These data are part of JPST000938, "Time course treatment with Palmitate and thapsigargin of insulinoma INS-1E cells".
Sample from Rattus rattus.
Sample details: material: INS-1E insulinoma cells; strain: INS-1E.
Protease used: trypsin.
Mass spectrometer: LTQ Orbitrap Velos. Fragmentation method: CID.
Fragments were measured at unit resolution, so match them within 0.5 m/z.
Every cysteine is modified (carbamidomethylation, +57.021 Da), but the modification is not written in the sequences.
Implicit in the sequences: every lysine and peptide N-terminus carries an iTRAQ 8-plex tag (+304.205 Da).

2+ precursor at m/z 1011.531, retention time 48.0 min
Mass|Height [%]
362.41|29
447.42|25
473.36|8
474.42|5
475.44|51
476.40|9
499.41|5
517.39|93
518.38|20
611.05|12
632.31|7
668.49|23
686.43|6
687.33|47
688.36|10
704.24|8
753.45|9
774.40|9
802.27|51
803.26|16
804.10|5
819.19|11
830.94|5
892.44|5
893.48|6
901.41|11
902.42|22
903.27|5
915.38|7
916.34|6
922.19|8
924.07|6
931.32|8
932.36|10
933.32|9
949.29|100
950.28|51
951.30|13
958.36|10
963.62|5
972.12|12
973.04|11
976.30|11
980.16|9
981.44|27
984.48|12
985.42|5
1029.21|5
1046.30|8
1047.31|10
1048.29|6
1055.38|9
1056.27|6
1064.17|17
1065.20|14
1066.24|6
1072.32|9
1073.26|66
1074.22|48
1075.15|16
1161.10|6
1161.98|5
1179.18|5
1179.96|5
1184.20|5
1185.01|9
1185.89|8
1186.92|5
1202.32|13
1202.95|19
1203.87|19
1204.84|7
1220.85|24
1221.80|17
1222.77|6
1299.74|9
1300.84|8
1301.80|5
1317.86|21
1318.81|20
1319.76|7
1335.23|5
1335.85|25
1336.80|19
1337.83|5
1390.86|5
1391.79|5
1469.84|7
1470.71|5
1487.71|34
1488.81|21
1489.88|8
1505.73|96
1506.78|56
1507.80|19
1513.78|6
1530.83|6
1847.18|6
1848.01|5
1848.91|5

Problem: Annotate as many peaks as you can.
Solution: y4 at 517.39, y5 at 632.31, y7 at 892.44, y8 at 949.29, y10 at 1220.85, y10(2+) at 611.05, y11 at 1335.85, y11(2+) at 668.49, y14(2+) at 830.94, b1 at 362.41, b2 at 475.44, b4 at 687.33, b5 at 802.27, b6 at 958.36, b10 at 1390.86, b11 at 1505.73, b11(2+) at 753.45, y4-H2O at 499.41, y13-NH3 at 1530.83, b11-H2O at 1487.71, a2 at 447.42, a5 or y13(2+) at 774.40, b2 isotope at 476.40, y4 isotope at 518.38, b4 isotope at 688.36, b5 isotope at 803.26, y8 isotope at 950.28, y10 isotope at 1221.80, y11 isotope at 1336.80, b10 isotope at 1391.79, b11 isotope at 1506.78

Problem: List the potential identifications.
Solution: GIPDDRDGLFDTIQR (confidence 99%)

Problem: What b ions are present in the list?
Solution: b1, b2, b4, b5, b6, b10 and b11.

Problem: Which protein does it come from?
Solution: ubiquitinyl hydrolase 1 (Usp9x, A0A0G2K2C7, Rattus norvegicus), residues 2366 to 2380.